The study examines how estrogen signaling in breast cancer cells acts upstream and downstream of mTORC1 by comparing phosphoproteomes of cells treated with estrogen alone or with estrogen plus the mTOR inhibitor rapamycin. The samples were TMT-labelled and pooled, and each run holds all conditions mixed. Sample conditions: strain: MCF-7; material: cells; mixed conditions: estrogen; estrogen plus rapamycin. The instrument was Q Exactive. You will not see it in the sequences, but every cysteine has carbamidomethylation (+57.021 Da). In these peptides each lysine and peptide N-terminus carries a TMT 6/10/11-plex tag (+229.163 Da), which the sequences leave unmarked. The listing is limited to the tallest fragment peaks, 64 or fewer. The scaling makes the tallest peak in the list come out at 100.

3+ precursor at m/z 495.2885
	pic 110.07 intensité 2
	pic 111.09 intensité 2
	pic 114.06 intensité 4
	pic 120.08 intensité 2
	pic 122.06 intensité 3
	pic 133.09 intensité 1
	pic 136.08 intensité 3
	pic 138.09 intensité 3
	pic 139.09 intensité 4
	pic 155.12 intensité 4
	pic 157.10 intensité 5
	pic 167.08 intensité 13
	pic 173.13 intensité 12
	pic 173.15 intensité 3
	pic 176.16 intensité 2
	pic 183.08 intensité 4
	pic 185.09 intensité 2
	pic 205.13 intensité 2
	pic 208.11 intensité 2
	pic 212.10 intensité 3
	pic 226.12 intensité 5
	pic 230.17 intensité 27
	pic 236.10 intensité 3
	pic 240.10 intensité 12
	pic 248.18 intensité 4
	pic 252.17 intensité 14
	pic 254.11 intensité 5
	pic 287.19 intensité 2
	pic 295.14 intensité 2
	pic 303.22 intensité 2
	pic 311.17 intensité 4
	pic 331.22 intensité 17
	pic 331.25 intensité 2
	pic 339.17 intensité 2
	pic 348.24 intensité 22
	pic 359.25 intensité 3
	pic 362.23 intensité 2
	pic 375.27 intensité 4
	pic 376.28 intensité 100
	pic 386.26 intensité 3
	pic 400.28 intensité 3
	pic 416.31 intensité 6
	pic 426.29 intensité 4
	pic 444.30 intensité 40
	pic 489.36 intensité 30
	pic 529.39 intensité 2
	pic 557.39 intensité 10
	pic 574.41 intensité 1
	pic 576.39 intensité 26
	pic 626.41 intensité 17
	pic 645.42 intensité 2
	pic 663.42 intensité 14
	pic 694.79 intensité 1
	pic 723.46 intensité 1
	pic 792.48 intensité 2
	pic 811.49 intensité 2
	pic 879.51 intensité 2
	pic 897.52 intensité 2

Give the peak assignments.
- y1, 376.28
- y2, 489.36
- y3, 576.39
- y4, 663.42
- b1, 331.22
- b2, 444.30
- b3, 557.39
- y1-17, 359.25
- y4-18, 645.42
- b2-18, 426.29
- b4-98, 626.41
- b5-98, 723.46
- b7-98, 897.52
- a1, 303.22
- a2, 416.31
- a3, 529.39
- PS-28 internal, 157.10
- PS-18 internal, 167.08
- PS internal, 185.09
- cleaved tag, 230.17

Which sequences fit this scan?
TLLS[Phospho]PSSIK
Estimated confidence: very high

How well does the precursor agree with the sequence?
Taking 495.2894 as the calculated m/z, the error equals -1.9 ppm.

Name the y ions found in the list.
y1, y2, y3 and y4.